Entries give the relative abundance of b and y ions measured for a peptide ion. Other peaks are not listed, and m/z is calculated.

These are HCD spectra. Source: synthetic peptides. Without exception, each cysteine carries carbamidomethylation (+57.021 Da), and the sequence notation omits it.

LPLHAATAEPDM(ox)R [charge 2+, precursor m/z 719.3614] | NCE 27
175.119 Th, 7 <y1>
211.144 Th, 14 <b2>
322.154 Th, 97 <y2>
324.228 Th, 3 <b3>
461.287 Th, 41 <b4>
532.324 Th, 60 <b5>
534.234 Th, 47 <y4>
557.751 Th, 100 <y10 2+>
603.361 Th, 39 <b6>
614.293 Th, 29 <y11 2+>
662.819 Th, 78 <y12 2+>
704.409 Th, 13 <b7>
734.314 Th, 18 <y6>
775.446 Th, 13 <b8>
835.361 Th, 47 <y7>
904.489 Th, 46 <b9>
906.399 Th, 92 <y8>
977.436 Th, 80 <y9>
1114.495 Th, 25 <y10>
1116.568 Th, 65 <b11>
1227.579 Th, 13 <y11>

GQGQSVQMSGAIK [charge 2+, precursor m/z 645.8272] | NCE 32
147.113 Th, 18 <y1>
186.087 Th, 86 <b2>
243.109 Th, 20 <b3>
260.197 Th, 12 <y2>
331.234 Th, 6 <y3>
367.697 Th, 3 <y7 2+>
371.167 Th, 5 <b4>
388.255 Th, 20 <y4>
475.287 Th, 39 <y5>
557.268 Th, 3 <b6>
606.328 Th, 44 <y6>
734.387 Th, 74 <y7>
833.455 Th, 45 <y8>
920.487 Th, 100 <y9>
1048.546 Th, 10 <y10>
1105.567 Th, 86 <y11>

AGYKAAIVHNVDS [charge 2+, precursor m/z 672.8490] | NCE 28
221.077 Th, 3 <y2>
292.129 Th, 4 <b3>
320.145 Th, 1 <y3>
420.224 Th, 6 <b4>
434.188 Th, 5 <y4>
456.259 Th, 27 <b9 2+>
491.261 Th, 13 <b5>
513.280 Th, 100 <b10 2+>
527.288 Th, 10 <y10 2+>
562.298 Th, 12 <b6>
562.814 Th, 60 <b11 2+>
571.247 Th, 24 <y5>
608.820 Th, 5 <y11 2+>
620.328 Th, 60 <b12 2+>
637.330 Th, 4 <y12 2+>
670.315 Th, 12 <y6>
675.382 Th, 13 <b7>
774.451 Th, 16 <b8>
783.400 Th, 4 <y7>
854.437 Th, 8 <y8>
911.510 Th, 9 <b9>
925.474 Th, 13 <y9>
1053.569 Th, 3 <y10>

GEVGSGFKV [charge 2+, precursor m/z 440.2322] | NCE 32
118.086 Th, 18 <y1>
187.071 Th, 73 <b2>
246.181 Th, 34 <y2>
286.140 Th, 7 <b3>
343.161 Th, 7 <b4>
393.250 Th, 6 <y3>
450.271 Th, 11 <y4>
537.303 Th, 22 <y5>
594.325 Th, 100 <y6>
693.393 Th, 53 <y7>

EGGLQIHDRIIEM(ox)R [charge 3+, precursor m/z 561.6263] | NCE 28
175.119 Th, 2 <y1>
187.071 Th, 4 <b2>
244.093 Th, 12 <b3>
322.154 Th, 14 <y2>
357.177 Th, 2 <b4>
417.237 Th, 16 <y6 2+>
451.197 Th, 4 <y3>
474.750 Th, 33 <y7 2+>
503.757 Th, 2 <b9 2+>
543.280 Th, 100 <y8 2+>
564.281 Th, 6 <y4>
599.822 Th, 90 <y9 2+>
663.851 Th, 84 <y10 2+>
677.365 Th, 6 <y5>
681.362 Th, 4 <b12 2+>
720.393 Th, 14 <y11 2+>
748.904 Th, 33 <y12 2+>
777.414 Th, 31 <y13 2+>

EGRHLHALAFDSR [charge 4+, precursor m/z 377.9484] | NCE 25
175.119 Th, 7 <y1>
189.093 Th, 2 <y3 2+>
262.151 Th, 80 <y2>
262.627 Th, 12 <y4 2+>
267.809 Th, 1 <b7 3+>
305.503 Th, 1 <b8 3+>
365.691 Th, 45 <b6 2+>
377.178 Th, 87 <y3>
401.209 Th, 100 <b7 2+>
457.751 Th, 75 <b8 2+>
493.270 Th, 83 <b9 2+>
524.246 Th, 25 <y4>
566.804 Th, 2 <b10 2+>
593.315 Th, 5 <b5>
595.283 Th, 12 <y5>
730.374 Th, 2 <b6>
801.411 Th, 1 <b7>

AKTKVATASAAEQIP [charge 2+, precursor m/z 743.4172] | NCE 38
116.071 Th, 100 <y1>
200.139 Th, 31 <b2>
229.155 Th, 26 <y2>
301.187 Th, 13 <b3>
429.282 Th, 12 <b4>
429.756 Th, 10 <b9 2+>
465.274 Th, 34 <b10 2+>
500.793 Th, 26 <b11 2+>
528.350 Th, 21 <b5>
565.314 Th, 32 <b12 2+>
599.388 Th, 26 <b6>
629.344 Th, 13 <b13 2+>
700.435 Th, 29 <b7>
771.472 Th, 30 <b8>
858.504 Th, 26 <b9>
929.541 Th, 49 <b10>
1000.579 Th, 56 <b11>
1129.621 Th, 53 <b12>
1257.680 Th, 40 <b13>

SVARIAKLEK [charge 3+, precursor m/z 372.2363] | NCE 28
147.113 Th, 11 <y1>
187.108 Th, 9 <b2>
207.627 Th, 2 <b4 2+>
258.145 Th, 6 <b3>
276.155 Th, 5 <y2>
389.239 Th, 7 <y3>
414.246 Th, 2 <b4>
420.277 Th, 1 <b8 2+>
429.282 Th, 3 <y7 2+>
464.801 Th, 100 <y8 2+>
484.798 Th, 1 <b9 2+>
514.335 Th, 21 <y9 2+>
517.334 Th, 4 <y4>
527.330 Th, 1 <b5>
588.372 Th, 2 <y5>
598.367 Th, 4 <b6>
701.456 Th, 1 <y6>
726.462 Th, 2 <b7>

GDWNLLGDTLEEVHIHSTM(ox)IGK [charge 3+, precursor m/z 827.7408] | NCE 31
147.113 Th, 27 <y1>
204.134 Th, 20 <y2>
317.218 Th, 9 <y3>
359.135 Th, 7 <b3>
464.254 Th, 7 <y4>
473.178 Th, 8 <b4>
565.301 Th, 6 <y5>
586.262 Th, 42 <b5>
634.327 Th, 6 <y11 2+>
652.333 Th, 19 <y6>
699.346 Th, 9 <b6>
755.390 Th, 9 <y13 2+>
789.392 Th, 39 <y7>
790.373 Th, 28 <b14 2+>
805.914 Th, 30 <y14 2+>
846.915 Th, 9 <b15 2+>
863.427 Th, 19 <y15 2+>
891.938 Th, 100 <y16 2+>
902.476 Th, 9 <y8>
948.480 Th, 93 <y17 2+>
1005.022 Th, 17 <y18 2+>
1039.535 Th, 41 <y9>
1396.689 Th, 7 <y12>